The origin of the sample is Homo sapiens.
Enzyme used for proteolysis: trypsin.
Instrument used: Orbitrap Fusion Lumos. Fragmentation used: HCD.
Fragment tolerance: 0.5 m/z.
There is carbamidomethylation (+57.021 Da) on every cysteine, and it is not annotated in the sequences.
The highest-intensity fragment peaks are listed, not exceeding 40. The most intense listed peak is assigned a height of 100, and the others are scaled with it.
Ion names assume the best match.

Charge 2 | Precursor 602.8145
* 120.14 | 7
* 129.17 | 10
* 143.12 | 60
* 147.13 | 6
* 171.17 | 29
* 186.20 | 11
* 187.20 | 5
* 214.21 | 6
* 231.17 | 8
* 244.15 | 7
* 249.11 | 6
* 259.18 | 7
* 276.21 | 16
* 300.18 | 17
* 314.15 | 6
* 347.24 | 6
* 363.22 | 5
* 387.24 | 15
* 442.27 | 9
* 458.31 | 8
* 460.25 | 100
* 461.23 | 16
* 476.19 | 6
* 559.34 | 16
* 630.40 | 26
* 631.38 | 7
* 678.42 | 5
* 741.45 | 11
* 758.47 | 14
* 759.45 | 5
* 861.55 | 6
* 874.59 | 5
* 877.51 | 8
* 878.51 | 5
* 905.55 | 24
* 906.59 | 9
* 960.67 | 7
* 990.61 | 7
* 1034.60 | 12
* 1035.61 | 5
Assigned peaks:
147.13: y1 +K
276.21: y2 +E
363.22: y3 +S
460.25: y4 +P
559.34: y5 +V
630.40: y6 +A
758.47: y7 +Q
905.55: y8 +F
1034.60: y9 +E
171.17: b2 +GI
300.18: b3 +E
129.17: y1-H2O
259.18: y2-NH3
442.27: y4-H2O
741.45: y7-NH3
143.12: a2
120.14: imm. F
461.23: y4 iso1
631.38: y6 iso1
759.45: y7 iso1
906.59: y8 iso1
1035.61: y9 iso1
Candidate: GIEFQAVPSEK
Posterior probability: 99%
Other candidates: nothing close
Matched intensity: 77% | Bond coverage: 9 of 10 | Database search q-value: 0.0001 | Protein's organism: Homo sapiens | Residues whose order the peaks leave open: G1-I2